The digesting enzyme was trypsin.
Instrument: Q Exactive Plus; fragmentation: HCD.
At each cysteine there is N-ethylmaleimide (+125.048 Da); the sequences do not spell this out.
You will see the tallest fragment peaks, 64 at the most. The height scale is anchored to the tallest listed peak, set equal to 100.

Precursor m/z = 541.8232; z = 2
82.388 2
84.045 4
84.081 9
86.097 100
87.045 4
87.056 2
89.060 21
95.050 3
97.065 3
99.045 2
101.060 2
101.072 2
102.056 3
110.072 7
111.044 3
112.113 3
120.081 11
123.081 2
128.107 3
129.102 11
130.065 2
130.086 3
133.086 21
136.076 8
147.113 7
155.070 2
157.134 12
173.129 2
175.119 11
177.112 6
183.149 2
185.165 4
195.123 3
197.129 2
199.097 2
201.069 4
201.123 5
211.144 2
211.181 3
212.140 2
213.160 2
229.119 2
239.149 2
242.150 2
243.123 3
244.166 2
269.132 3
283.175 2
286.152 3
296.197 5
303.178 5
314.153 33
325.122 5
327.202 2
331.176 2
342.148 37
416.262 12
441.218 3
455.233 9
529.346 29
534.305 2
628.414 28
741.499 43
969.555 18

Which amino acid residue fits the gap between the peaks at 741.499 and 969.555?
Spacing 228.056 -> cysteine (C) with N-ethylmaleimide, residue mass 228.057.

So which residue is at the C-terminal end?
Arginine, written R.

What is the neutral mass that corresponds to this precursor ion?
1081.632 Da, obtained as 2 × (m/z − 1.00728).

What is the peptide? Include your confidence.
#1 LCLVLLQR, 98%

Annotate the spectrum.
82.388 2 ?
84.045 4 immonium Q-17
84.081 9 ?
86.097 100 immonium L/I
87.045 4 ?
87.056 2 ?
89.060 21 ?
95.050 3 ?
97.065 3 ?
99.045 2 ?
101.060 2 ?
101.072 2 immonium Q
102.056 3 ?
110.072 7 ?
111.044 3 ?
112.113 3 ?
120.081 11 ?
123.081 2 ?
128.107 3 ?
129.102 11 ?
130.065 2 ?
130.086 3 ?
133.086 21 ?
136.076 8 ?
147.113 7 ?
155.070 2 ?
157.134 12 ?
173.129 2 ?
175.119 11 y1
177.112 6 ?
183.149 2 ?
185.165 4 internal-LV-28
195.123 3 ?
197.129 2 ?
199.097 2 ?
201.069 4 ?
201.123 5 ?
211.144 2 ?
211.181 3 ?
212.140 2 ?
213.160 2 internal-LV
229.119 2 ?
239.149 2 ?
242.150 2 internal-LQ
243.123 3 ?
244.166 2 ?
269.132 3 ?
283.175 2 ?
286.152 3 y2-17
296.197 5 ?
303.178 5 y2
314.153 33 a2
325.122 5 ?
327.202 2 ?
331.176 2 ?
342.148 37 b2
416.262 12 y3
441.218 3 internal-CLV
455.233 9 b3
529.346 29 y4
534.305 2 ?
628.414 28 y5
741.499 43 y6
969.555 18 y7

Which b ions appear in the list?
b2 and b3.

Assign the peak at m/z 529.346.
m/z 529.346 is assigned as y4, that is, the last 4 residues (LLQR), charge 1+.